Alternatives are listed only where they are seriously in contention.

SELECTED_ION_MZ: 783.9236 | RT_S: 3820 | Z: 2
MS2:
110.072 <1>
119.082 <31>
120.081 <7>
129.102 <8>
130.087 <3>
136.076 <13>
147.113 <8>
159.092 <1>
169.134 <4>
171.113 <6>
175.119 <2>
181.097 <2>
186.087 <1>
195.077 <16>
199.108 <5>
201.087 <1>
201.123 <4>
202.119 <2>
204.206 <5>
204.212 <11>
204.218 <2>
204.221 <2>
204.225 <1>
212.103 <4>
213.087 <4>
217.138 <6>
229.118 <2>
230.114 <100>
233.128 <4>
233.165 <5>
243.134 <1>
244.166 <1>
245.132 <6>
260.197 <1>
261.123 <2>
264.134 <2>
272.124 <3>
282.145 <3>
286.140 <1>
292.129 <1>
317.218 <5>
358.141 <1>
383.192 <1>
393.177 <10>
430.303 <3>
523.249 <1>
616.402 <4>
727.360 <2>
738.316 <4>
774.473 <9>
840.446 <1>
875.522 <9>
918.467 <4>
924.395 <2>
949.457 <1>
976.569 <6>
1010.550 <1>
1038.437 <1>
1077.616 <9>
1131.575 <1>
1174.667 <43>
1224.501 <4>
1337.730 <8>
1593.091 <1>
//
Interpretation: TQYPTTTGTSVLGLK (confidence 99%)
Mods: none
Formula: C69H115N17O24
Calculated mass: 1565.8301 Da
Backbone bonds with an ion: 11 of 14
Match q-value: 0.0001
Residues the ladder does not order: T1-Q2, G8-T9, S10-V11
Peak identities: y1 = 147.113 | y2 = 260.197 | y3 = 317.218 | y4 = 430.303 | y6 = 616.402 | y8 = 774.473 | y9 = 875.522 | y10 = 976.569 | y11 = 1077.616 | y12 = 1174.667 | y13 = 1337.730 | b2 = 230.114 | b3 = 393.177 | y1-H2O = 129.102 | y1-NH3 = 130.087 | b2-H2O = 212.103 | b2-NH3 = 213.087 | a2 = 202.119 | LG internal = 171.113 | PT-H2O internal = 181.097 | PT internal = 199.108 | YP-CO internal = 233.128 | YP internal = 261.123 | QY-CO internal = 264.134 | QY internal = 292.129 | immonium Y = 136.076

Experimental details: The peptides come from proteins digested with trypsin. Data acquired on Q Exactive.